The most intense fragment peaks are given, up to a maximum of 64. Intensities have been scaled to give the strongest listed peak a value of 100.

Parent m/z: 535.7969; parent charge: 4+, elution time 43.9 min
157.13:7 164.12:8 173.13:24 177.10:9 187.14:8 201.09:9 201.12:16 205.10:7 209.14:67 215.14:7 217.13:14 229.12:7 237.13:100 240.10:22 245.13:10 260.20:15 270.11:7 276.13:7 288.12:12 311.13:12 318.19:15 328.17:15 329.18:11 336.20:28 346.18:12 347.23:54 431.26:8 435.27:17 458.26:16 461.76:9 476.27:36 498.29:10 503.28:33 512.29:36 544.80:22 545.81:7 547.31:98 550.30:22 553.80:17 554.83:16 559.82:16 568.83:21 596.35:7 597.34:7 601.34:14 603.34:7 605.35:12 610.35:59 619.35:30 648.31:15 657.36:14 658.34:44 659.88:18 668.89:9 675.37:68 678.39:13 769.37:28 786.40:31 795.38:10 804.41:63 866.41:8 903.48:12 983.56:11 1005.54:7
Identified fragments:
237.13,b2
547.31,y5
675.37,y6
209.14,a2
804.41,y7
610.35,b11-H2O^2+
347.23,y3
658.34,y6-NH3
476.27,y4
512.29,b9^2+
503.28,b9-H2O^2+
786.40,y7-H2O
619.35,b11^2+
336.20,b3
173.13,int TV-CO
550.30,b5
568.83,b10^2+
659.88,b12-H2O^2+
435.27,b4
201.12,int TV
559.82,b10-H2O^2+
458.26,y4-H2O
318.19,b3-H2O
328.17,int PFT-H2O
260.20,y2
217.13,int PF-CO
657.36,y6-H2O
678.39,b6
903.48,y8
288.12,int AES
346.18,int PFT
329.18,y6-H2O^2+
245.13,int PF
201.09,int AE
461.76,b8^2+
668.89,b12^2+
187.14,int TI-CO
215.14,int TI
229.12,int VE
270.11,int AES-H2O
Interpretation: HVVVDKPFTITVEQAESLK
ID confidence: 99%
Alternative assignments: none close
Chemical formula: C97H158N24O30; Theoretical neutral mass: 2139.1576 Da; Cleavages seen: 15 of 18; Neutral mass: 2139.158 Da; Order not shown by the fragments: H1-V2, P7-F8, L18-K19

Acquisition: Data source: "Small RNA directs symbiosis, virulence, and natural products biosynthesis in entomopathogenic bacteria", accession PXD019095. Species: Photorhabdus laumondii. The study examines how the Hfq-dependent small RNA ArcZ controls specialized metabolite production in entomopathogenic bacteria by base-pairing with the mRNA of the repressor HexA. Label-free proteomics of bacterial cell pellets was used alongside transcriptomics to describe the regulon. Digestion protease: trypsin. The peptides were measured on Q Exactive.